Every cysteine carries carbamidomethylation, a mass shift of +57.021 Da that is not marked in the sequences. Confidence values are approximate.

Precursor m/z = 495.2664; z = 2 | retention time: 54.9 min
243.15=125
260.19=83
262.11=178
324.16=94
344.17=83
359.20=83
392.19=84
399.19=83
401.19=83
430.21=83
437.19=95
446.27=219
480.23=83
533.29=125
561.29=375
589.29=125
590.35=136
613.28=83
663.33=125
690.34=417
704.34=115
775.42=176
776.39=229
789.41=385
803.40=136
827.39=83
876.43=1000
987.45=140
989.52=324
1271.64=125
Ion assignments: y4 (446.27), y5 +D (561.29), y6 +E (690.34), y7 +V (789.41), y8 +S (876.43), y8-NH3++ (430.21)
Potential peptides:
1. ISVEDGEIK: 0.99
Modified residues: none
Error: +10.7 ppm
Intensity explained: 45%
Bond coverage: 5 of 8

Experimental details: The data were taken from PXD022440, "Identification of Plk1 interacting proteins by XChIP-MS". Biological source: Xenopus laevis. The sample: material: chromatin immunoprecipitate from sperm nuclei replicated in egg extract; extract: formaldehyde cross-linked chromatin immunoprecipitation, in-gel tryptic digest. Enzymatic digestion was performed using trypsin. Source instrument: TripleTOF 4600.